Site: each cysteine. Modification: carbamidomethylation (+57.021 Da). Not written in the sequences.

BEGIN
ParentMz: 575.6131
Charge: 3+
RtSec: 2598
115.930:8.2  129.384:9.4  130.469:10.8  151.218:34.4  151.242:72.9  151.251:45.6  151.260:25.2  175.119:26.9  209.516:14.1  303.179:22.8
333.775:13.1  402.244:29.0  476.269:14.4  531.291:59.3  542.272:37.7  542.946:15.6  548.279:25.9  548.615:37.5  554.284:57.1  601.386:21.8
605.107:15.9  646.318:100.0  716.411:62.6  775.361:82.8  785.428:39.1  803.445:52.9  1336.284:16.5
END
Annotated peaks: 175.12 y1 +R | 303.18 y2 +Q | 402.24 y3 +V | 531.29 y4 +E | 646.32 y5 +D | 775.36 y6 +E | 601.39 b5 | 716.41 b6 +D | 803.45 b7 +S | 785.43 b7-18 | 554.28 parent-64(3+)
Leading candidate: VFRVVDSM(ox)EDEVQR
Confidence: near certain
Modified residues: oxidation on M8 | Molecular formula: C72H117N21O26S | Mass error: -1.4 ppm | Backbone bonds with an ion: 9 of 13 | Measured neutral mass: 1723.817 Da

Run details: Sampled organism(s): Homo sapiens. The study asks whether N-terminal cysteine proteins are acetylated by NatA or oxidised by the oxygen-sensing enzyme ADO. Here, FLAG-tagged JunB was immunoprecipitated from ADO knockout HAP1 cells treated with control siRNA or siRNA against NAA10 or NAA20, with two biological replicates each. The JunB N-terminal acetylation status was then determined by LC-MS/MS. Conditions of this sample: strain: HAP1; material: cells; genotype: ADO knockout, transfected with JUNB-FLAG plasmid; health: chronic myelogenous leukemia derived cell line; treatment: non-targeting control siRNA; dose: 25 nM siRNA; medium: IMDM; extract: JUNB-FLAG immunoprecipitation (Flag-Trap), Arg-C digest. These are HCD spectra acquired on Orbitrap Eclipse.